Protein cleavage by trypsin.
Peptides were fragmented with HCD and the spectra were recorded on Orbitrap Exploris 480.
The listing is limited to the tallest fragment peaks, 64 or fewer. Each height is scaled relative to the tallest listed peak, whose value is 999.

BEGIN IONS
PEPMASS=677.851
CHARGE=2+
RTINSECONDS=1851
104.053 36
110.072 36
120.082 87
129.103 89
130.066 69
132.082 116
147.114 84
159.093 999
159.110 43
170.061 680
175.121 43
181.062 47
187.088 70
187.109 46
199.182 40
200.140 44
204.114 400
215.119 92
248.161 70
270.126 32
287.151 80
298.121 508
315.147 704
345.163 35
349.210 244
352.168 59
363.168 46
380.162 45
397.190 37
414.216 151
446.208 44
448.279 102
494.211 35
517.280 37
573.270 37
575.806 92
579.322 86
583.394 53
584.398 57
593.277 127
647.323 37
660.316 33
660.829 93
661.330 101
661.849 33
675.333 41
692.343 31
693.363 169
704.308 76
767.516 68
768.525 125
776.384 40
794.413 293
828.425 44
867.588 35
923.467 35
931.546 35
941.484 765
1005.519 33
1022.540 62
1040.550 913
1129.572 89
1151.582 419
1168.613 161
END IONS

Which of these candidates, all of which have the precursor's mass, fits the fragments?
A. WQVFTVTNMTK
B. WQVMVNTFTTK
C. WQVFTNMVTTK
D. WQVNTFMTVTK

The peptide is WQVFTNMVTTK (C). b and y ion matches: 9 for A, 8 for B, 13 for C and 10 for D.

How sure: confident
Peak annotations: immonium M = 104.053, immonium F = 120.082, y1-H2O+ = 129.103, y1+ = 147.114, immonium W = 159.093, y2+ = 248.161, a2+ = 287.151, b2-NH3+ = 298.121, b2+ = 315.147, int(NMV) = 345.163, y3+ = 349.210, int(FTN) = 363.168, b3-NH3+ = 397.190, b3+ = 414.216, int(TNMV) = 446.208, y4+ = 448.279, int(FTNM) = 494.211, y10-H2O++ = 575.806, y5+ = 579.322, y6+ = 693.363, b6+ = 776.384, y7+ = 794.413, y8-H2O+ = 923.467, y8+ = 941.484, y9-H2O+ = 1022.540, y9+ = 1040.550, y10-NH3+ = 1151.582, y10+ = 1168.613